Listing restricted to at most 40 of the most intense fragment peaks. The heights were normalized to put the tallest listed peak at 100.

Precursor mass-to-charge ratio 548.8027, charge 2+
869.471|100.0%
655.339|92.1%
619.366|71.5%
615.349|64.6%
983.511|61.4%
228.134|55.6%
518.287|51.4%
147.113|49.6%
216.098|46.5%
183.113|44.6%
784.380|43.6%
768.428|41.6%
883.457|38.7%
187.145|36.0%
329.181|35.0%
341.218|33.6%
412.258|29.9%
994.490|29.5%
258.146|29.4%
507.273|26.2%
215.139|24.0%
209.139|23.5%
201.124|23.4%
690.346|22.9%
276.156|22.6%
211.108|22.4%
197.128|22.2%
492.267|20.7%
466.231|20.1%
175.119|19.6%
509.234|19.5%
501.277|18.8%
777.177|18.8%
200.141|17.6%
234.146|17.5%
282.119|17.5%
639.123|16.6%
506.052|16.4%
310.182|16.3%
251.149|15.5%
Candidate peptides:
1) LNTIHLEEK, 99%
Theoretical neutral mass: 1095.5924 Da
Precursor error: -1.4 ppm
Intensity explained: 55%
Cleavages seen: 7 of 8
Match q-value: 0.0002
Neutral mass: 1095.591 Da
Assignments: [(147.113, "y1"), (276.156, "y2"), (518.287, "y4"), (655.339, "y5"), (768.428, "y6"), (869.471, "y7"), (983.511, "y8"), (492.267, "y8 2+"), (228.134, "b2"), (329.181, "b3"), (258.146, "y2-H2O"), (211.108, "b2-NH3"), (200.141, "a2"), (187.145, "TI-CO internal"), (197.128, "TI-H2O internal"), (215.139, "TI internal"), (216.098, "NT internal"), (251.149, "IH internal"), (509.234, "HLEE internal")]

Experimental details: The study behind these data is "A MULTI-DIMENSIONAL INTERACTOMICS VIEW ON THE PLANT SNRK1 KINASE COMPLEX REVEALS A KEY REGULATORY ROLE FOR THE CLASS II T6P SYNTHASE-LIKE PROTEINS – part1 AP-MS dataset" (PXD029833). The specimen is from Arabidopsis thaliana. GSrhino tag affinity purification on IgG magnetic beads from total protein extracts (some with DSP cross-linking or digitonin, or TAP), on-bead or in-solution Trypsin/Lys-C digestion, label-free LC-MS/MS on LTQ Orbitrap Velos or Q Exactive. Cleaved with trypsin.